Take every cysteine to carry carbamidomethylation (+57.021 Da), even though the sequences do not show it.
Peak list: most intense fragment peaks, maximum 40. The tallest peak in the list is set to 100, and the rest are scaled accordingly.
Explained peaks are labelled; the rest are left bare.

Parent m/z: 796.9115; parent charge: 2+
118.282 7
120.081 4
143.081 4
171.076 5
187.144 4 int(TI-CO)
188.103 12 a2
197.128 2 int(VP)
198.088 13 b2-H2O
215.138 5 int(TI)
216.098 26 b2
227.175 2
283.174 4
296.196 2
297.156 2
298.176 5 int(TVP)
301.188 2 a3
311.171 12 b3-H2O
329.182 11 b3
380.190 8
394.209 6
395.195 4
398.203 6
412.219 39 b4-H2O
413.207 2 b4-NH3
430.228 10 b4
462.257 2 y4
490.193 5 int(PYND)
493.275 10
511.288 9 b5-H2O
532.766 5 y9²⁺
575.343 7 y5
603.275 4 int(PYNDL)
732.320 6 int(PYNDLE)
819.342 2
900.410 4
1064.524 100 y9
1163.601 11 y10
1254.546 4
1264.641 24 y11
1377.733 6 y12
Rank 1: NTITVPYNDLESVK [0.90]
Chemical formula: C70H113N17O25; Theoretical neutral mass: 1591.8094 Da; Precursor mass error: -0.6 ppm; Intensity explained: 81%; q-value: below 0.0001; Protein match: Glutamate-1-semialdehyde 2,1-aminomutase (hemL, P30949); Measured neutral mass: 1591.808 Da

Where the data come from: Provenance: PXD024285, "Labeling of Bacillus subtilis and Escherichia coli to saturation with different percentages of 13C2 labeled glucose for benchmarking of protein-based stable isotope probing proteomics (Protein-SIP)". Species listed for the study: Escherichia coli and Bacillus subtilis subsp. subtilis 6051-HGW. The sample: strain: ATCC 6051; material: cells; medium: Bacillus minimal medium with glucose; treatment: glucose-2-13C labeling; dose: 0% 13C2 glucose (natural abundance). Digestion enzyme: trypsin. Spectra were recorded on Q Exactive Plus using HCD fragmentation.